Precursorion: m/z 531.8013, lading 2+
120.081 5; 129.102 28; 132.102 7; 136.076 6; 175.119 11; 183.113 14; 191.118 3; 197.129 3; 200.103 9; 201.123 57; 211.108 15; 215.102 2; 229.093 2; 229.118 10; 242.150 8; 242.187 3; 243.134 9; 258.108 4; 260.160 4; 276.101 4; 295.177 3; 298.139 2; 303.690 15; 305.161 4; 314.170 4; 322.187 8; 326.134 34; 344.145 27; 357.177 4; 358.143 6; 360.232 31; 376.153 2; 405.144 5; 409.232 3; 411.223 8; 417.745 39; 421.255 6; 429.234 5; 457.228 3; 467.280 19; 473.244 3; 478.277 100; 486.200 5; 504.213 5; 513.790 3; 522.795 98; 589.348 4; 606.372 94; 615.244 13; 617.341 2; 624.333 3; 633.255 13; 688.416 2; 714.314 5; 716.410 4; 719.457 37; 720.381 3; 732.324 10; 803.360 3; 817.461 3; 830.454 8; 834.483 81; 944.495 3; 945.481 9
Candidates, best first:
#1 EVDIKGVFR (confidence 99%)
Modifications: none | Formula: C48H79N13O14 | Calculated monoisotopic mass: 1061.5869 Da | Precursor error: +1.0 ppm | Bond coverage: 8 of 8 | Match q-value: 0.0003 | Protein match: Sorbitol dehydrogenase (SORD, Q00796) | Species: Homo sapiens | Order not shown by the fragments: none
Peak annotations: 120.081 Imm-F, 175.119 y1, 201.123 a2, 211.108 b2-18, 215.102 internal-VD, 229.118 b2, 242.187 internal-IK, 295.177 y5-17^2, 303.690 y5^2, 305.161 y2-17, 322.187 y2, 326.134 b3-18, 344.145 b3, 360.232 y6^2, 409.232 y7-17^2, 417.745 y7^2, 421.255 y3, 429.234 a4, 457.228 b4, 467.280 y8^2, 478.277 y4, 522.795 precursor-18^2, 589.348 y5-17, 606.372 y5, 624.333 b6-18, 719.457 y6, 817.461 y7-17, 834.483 y7

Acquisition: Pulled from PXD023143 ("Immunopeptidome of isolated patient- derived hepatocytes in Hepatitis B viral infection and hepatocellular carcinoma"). Source species: Homo sapiens. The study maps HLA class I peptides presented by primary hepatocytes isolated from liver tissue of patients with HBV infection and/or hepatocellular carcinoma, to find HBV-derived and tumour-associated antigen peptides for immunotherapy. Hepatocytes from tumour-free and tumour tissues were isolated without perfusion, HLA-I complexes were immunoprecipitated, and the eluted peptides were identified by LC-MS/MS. Recorded for this sample: extract: HLA-I bound peptides (immunoprecipitation). Protease treatment was omitted before the peptides were measured. Fragmentation: HCD; instrument: Orbitrap Fusion Lumos.